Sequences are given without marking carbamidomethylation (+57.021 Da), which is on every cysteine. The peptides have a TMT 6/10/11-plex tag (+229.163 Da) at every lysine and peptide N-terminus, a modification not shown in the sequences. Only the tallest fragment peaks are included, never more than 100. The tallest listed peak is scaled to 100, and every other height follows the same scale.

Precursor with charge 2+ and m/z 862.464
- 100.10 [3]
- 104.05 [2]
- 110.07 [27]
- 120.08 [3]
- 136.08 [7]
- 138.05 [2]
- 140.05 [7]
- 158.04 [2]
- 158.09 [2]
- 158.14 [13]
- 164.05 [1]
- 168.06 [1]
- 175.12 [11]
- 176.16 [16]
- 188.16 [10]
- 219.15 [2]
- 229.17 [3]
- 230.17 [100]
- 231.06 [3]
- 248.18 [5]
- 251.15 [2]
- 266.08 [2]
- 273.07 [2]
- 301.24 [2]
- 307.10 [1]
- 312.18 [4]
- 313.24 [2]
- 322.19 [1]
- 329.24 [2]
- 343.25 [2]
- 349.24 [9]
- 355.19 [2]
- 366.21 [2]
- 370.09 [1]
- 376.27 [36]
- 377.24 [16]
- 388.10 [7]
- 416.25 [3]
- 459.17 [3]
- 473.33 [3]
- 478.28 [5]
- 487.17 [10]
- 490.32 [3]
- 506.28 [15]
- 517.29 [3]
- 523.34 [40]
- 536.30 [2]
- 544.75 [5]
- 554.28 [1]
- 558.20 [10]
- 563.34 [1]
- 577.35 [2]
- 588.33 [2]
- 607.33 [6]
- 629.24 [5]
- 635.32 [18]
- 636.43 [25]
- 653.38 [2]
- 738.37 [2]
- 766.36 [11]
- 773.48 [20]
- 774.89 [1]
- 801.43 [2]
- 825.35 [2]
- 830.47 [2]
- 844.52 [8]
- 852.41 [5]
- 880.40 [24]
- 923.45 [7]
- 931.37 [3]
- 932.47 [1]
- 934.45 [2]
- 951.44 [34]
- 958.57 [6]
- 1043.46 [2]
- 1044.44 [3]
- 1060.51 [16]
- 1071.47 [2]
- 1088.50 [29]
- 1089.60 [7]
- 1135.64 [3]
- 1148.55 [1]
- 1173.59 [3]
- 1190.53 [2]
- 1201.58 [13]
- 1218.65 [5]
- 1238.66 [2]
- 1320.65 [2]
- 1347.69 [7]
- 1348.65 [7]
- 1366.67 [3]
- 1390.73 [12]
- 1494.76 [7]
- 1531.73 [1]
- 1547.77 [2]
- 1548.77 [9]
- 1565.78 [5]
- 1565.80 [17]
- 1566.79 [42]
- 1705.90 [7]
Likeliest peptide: FEEMNAHLFK (secure)
PTMs: only the fixed ones | Monoisotopic mass: 1722.9169 Da | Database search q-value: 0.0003 | Precursor neutral mass: 1722.913 Da | Order not shown by the fragments: none
What each peak is: {"immonium M": 104.05, "immonium H": 110.07, "immonium F": 120.08, "tag ion": 230.17, "internal HL": 251.15, "internal AHL": 322.19, "a1+": 349.24, "y1+": 376.27, "b1+": 377.24, "a2+": 478.28, "b2+": 506.28, "y2+": 523.34, "b7++": 544.75, "a3+": 607.33, "b3+": 635.32, "y3+": 636.43, "a4+": 738.37, "b4+": 766.36, "y4+": 773.48, "y5+": 844.52, "a5+": 852.41, "b5+": 880.40, "a6+": 923.45, "b6+": 951.44, "y6+": 958.57, "a7+": 1060.51, "b7-NH3+": 1071.47, "b7+": 1088.50, "y7+": 1089.60, "a8+": 1173.59, "b8+": 1201.58, "y8+": 1218.65, "a9+": 1320.65, "y9+": 1347.69, "b9+": 1348.65}

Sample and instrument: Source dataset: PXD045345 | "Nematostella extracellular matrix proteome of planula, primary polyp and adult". The sample was obtained from Nematostella vectensis. The study defines the extracellular matrix proteome (matrisome) of the sea anemone Nematostella vectensis and how it changes across life stages. Decellularized mesoglea from planula larvae (3 dpf), primary polyps (10 dpf) and adults was analysed in biological triplicates by TMT9plex quantitative proteomics with high pH fractionation. Conditions of this sample: material: decellularized mesoglea (extracellular matrix). Protease: trypsin. The instrument used was Q Exactive.